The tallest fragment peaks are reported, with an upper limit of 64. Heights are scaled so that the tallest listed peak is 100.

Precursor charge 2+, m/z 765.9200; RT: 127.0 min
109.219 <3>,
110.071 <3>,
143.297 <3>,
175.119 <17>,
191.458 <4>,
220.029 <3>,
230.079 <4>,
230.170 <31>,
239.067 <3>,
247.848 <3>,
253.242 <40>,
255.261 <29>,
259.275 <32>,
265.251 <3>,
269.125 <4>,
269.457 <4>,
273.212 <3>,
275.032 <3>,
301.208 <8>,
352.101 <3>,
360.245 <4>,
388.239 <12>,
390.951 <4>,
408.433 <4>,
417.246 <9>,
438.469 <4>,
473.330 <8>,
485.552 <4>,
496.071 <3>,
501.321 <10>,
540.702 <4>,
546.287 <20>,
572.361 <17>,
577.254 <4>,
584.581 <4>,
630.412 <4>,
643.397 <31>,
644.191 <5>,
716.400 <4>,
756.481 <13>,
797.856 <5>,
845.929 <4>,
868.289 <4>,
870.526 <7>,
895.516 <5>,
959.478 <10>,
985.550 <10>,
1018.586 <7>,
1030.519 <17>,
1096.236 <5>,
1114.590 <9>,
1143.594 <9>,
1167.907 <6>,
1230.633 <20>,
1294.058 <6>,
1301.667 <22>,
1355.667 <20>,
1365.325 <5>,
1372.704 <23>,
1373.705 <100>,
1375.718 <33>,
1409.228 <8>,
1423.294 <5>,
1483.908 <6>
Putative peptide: (tmt)-ASIAALNDELER
Chance of being right: 99%
Molecular formula: C62[13C]4H112N17[15N]O23
Theoretical neutral mass: 1529.8252 Da
Error: +0.1 ppm
Matched intensity: 37%
Bond coverage: 10 of 11
From protein: Golgin subfamily B member 1 (MGAL_10B045670, A0A8B6HSS0)
Protein's organism: Mytilus galloprovincialis
Identified fragments: 643.397 -> b5, 230.170 -> intact tag, 546.287 -> y4, 1230.633 -> y11, 572.361 -> b4, 1030.519 -> y9, 175.119 -> y1, 756.481 -> b6, 388.239 -> b2, 959.478 -> y8, 985.550 -> b8, 501.321 -> b3, 417.246 -> y3, 1143.594 -> y10, 1114.590 -> b9, 301.208 -> b1, 473.330 -> a3, 870.526 -> b7, 360.245 -> a2, 273.212 -> a1

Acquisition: This sample is of Mytilus galloprovincialis origin. Experimental condition: run type: fraction series; material: gills; mixed conditions: control, solvent control (acetone) and TDCPP 10 µg/L at 7 and 28 days; extract: high pH reversed-phase peptide fraction; fraction: fraction 2. Digestion protease: trypsin. Which instrument? LTQ Orbitrap Elite.